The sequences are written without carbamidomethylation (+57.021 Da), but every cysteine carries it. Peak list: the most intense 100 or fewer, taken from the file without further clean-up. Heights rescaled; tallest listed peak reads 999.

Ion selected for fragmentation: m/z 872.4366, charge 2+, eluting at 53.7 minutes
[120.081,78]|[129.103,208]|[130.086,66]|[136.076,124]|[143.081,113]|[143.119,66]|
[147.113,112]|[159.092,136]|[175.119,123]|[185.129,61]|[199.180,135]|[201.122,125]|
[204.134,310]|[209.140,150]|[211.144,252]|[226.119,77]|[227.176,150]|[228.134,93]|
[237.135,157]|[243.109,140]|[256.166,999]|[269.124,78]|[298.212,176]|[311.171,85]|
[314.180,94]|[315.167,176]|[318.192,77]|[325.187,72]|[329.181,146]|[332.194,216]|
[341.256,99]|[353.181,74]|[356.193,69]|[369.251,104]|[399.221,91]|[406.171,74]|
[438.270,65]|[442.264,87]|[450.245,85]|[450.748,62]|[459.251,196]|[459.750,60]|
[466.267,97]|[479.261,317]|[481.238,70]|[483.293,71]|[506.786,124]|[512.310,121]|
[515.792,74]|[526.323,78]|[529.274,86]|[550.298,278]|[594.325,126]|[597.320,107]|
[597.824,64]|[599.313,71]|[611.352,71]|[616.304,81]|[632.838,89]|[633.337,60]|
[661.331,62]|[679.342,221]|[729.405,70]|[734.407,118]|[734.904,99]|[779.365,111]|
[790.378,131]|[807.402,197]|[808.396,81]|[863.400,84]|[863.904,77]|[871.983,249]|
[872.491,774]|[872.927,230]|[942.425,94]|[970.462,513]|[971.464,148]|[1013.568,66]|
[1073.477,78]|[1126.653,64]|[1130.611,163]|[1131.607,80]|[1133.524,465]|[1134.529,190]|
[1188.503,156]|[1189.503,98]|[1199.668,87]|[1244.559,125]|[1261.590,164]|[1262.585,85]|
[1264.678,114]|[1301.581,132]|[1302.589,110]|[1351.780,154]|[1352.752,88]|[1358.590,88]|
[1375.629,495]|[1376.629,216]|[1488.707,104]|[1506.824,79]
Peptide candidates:
  AALLNQYYQEAFQGK (prob. 0.99)
Mods: none | Monoisotopic mass: 1742.8628 Da | Precursor error: -2.4 ppm | Explained intensity: 54% | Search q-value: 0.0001 | Taxon: Psylliodes chrysocephalus | Order not shown by the fragments: none
Annotation: 256.166 b3; 970.462 y8; 1375.629 y11; 1133.524 y9; 479.261 y4; 204.134 y2; 550.298 y5; 679.342 y6; 332.194 y3; 1376.629 y11 isotope; 129.103 y1-H2O; 807.402 y7; 1134.529 y9 isotope; 315.167 y3-NH3; 298.212 int(ALL); 1261.590 y10; 227.176 int(LL); 971.464 y8 isotope; 243.109 int(NQ); 199.180 int(LL-CO); 790.378 y7-NH3; 594.325 b6-NH3; 1244.559 y10-NH3; 136.076 immonium Y; 143.081 b2; 147.113 y1; 1488.707 y12; 369.251 b4; 341.256 a4; 466.267 b5-NH3; 314.180 y3-H2O; 228.134 int(LN); 1358.590 y11-NH3; 1262.585 y10 isotope; 120.081 immonium F; 406.171 int(NQY); 611.352 b6; 483.293 b5; 356.193 int(LNQ); 130.086 y1-NH3; 661.331 y6-H2O; 185.129 int(AL)

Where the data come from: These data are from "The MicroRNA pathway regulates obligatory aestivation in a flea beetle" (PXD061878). The sample originates from Psylliodes chrysocephalus. Experimental condition: material: whole body, adult females (pool of 4). Peptides were generated by digestion with trypsin. Peptides were fragmented with HCD and the spectra were recorded on Q Exactive.